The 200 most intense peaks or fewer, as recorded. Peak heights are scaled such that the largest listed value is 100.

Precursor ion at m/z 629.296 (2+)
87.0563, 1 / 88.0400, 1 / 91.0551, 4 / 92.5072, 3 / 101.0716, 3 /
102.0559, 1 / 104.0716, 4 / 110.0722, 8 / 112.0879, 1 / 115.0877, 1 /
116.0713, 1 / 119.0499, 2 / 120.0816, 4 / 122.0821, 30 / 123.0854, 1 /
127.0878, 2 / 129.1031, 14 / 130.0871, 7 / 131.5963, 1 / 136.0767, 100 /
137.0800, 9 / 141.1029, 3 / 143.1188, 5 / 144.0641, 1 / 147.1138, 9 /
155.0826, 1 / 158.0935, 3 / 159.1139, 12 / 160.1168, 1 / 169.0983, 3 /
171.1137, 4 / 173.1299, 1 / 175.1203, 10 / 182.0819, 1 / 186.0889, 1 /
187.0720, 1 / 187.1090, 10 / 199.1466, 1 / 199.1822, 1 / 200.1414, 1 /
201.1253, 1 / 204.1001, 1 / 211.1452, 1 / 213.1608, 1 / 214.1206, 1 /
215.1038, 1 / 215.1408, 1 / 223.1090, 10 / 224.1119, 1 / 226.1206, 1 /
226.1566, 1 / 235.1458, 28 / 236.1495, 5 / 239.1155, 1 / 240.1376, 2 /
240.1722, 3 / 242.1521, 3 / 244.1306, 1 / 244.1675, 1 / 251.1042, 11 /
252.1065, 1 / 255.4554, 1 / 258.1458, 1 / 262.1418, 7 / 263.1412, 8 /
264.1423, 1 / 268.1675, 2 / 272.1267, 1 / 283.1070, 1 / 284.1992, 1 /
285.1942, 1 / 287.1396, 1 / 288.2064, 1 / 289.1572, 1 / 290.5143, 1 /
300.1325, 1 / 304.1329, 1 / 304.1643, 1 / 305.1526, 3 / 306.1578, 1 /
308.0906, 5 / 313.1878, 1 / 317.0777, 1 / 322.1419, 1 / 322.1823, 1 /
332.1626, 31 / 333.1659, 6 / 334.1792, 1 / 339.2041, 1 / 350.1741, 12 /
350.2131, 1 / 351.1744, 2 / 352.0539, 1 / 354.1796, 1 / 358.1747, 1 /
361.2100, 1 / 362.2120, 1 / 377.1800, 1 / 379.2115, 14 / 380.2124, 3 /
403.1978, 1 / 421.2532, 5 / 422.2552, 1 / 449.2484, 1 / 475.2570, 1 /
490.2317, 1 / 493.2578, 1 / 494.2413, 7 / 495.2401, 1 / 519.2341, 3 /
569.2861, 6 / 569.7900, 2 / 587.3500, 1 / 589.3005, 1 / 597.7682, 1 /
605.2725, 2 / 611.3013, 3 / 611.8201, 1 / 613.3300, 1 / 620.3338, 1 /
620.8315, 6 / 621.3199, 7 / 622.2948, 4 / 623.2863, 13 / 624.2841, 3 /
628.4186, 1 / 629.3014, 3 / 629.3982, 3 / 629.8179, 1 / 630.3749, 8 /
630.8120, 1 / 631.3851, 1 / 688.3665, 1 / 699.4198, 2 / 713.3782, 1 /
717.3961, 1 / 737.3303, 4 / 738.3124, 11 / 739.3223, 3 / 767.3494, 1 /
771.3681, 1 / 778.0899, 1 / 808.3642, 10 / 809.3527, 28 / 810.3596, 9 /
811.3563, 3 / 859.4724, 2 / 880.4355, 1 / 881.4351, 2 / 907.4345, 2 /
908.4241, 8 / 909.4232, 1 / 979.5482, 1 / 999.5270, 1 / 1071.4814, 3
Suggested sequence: VSYVADEN(+0.98)GFR, 0.99
PTMs: deamidation on N8 | Backbone bonds with an ion: 8 of 10 | Species: Ixodes scapularis | Order taken from the database: V1-S2, G9-F10
Labelled peaks: Imm-D (88.04), Imm-E (102.06), Imm-R-NH3 (112.09), Imm-F (120.08), Imm-Y (136.08), Imm-Y iso1 (137.08), int VA-CO (143.12), y1-NH3 (158.09), a2 (159.11), a2 iso1 (160.12), b2-H2O (169.10), int VA (171.11), y1 (175.12), int AD (187.07), b2 (187.11), int SY-CO (223.11), int SY-CO iso1 (224.11), int YV-CO (235.15), int YV-CO iso1 (236.15), int SY (251.10), int SY iso1 (252.11), int YV (263.14), int YV iso1 (264.14), a3 (322.18), b3-H2O (332.16), b3-H2O iso1 (333.17), int YVA (334.18), b3 (350.17), b3 iso1 (351.17), y3 (379.21), y3 iso1 (380.21), b4 (449.25), y4 (494.24), y4 iso1 (495.24), y5-H2O (605.27), y5 (623.29), y5 iso1 (624.28), parent(2+) (629.30), y6 (738.31), y6 iso1 (739.32), y7 (809.35), y7 iso1 (810.36), y7 iso2 (811.36), y8 (908.42), y8 iso1 (909.42), y9 (1071.48)

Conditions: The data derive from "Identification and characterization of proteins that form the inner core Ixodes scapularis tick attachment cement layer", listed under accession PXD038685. The study's record names Ixodes scapularis and Oryctolagus cuniculus. Experimental condition: extract: urea protein extract, trypsin digest. Proteins were subjected to digestion with trypsin. Spectrometer: Q Exactive HF.